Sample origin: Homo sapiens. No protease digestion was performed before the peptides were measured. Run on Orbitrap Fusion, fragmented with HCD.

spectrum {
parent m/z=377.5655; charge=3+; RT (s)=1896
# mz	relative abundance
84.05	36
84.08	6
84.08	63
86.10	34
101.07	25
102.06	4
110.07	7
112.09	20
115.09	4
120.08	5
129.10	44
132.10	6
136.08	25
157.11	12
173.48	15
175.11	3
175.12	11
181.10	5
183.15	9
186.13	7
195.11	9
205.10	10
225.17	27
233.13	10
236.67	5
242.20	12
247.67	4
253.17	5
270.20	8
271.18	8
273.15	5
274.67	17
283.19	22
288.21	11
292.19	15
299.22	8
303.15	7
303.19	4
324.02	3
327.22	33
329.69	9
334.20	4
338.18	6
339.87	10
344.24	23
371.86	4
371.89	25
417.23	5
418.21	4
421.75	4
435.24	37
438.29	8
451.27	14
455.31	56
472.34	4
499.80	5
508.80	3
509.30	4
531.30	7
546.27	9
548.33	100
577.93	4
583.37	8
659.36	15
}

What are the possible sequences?
RIGKQPYRL - secure

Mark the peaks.
548.33: y4
84.08: K-NH3 immonium
455.31: b4
84.05: Q-NH3 immonium
86.10: L/I immonium
327.22: b3
136.08: Y immonium
371.89: precursor-NH3^3
101.07: Q immonium
283.19: b5-H2O^2
112.09: R-NH3 immonium
274.67: y4^2
659.36: y5-NH3
292.19: b5^2
451.27: y3
242.20: a2
288.21: y2
271.18: y2-NH3
583.37: b5
270.20: b2
299.22: a3
438.29: b4-NH3
186.13: internal-GK
531.30: y4-NH3
132.10: y1
253.17: b2-NH3
417.23: internal-PYR

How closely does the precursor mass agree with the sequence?
Calculated m/z: 377.5646; error: +2.3 ppm.

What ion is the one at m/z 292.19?
The signal at m/z 292.19 is annotated b5^2: the first 5 residues (RIGKQ), charge 2+.

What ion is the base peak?
The ion observed at m/z 548.33 is y4. It represents the last 4 residues (PYRL), charge 1+.

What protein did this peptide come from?
Protein LRATD2 (LRATD2, Q96KN1), residues 222 to 230.